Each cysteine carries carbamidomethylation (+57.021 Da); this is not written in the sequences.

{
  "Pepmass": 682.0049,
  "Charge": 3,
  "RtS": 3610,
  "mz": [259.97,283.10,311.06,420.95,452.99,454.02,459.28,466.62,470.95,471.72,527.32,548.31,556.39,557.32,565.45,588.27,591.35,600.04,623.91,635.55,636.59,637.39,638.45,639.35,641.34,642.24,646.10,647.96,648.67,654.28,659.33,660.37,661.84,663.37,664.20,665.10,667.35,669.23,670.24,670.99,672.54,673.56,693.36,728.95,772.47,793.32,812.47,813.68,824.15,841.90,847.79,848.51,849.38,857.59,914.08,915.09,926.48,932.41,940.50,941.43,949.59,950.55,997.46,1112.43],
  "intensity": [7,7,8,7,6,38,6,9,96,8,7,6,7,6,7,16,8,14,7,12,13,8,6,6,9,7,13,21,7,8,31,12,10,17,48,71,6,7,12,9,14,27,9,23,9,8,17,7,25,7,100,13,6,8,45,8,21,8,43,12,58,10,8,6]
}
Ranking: {"VPALTENSNADCLAEQLAK": "very strong"}
PTMs: only the fixed ones
Elemental formula: C85H142N24O32S
Theoretical neutral mass: 2042.9943 Da
Mass error: -0.7 ppm
Intensity explained: 32%
Bonds covered: 11 of 18
Residues the ladder does not order: V1-S8
Labelled peaks:
459.28 → y4
588.27 → y5
636.59 → b12^2+
641.34 → y6-18
659.33 → y6
693.36 → b13^2+
728.95 → b14^2+
772.47 → y7
793.32 → b15^2+
812.47 → b8
848.51 → b16-18^2+
857.59 → b16^2+
914.08 → b17^2+
926.48 → b9
932.41 → y8
940.50 → b18-18^2+
949.59 → b18^2+
997.46 → b10
1112.43 → b11

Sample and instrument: Protease used: trypsin. The method of fragmentation was CID. Fragment masses are of low resolution, good to about 0.5 m/z.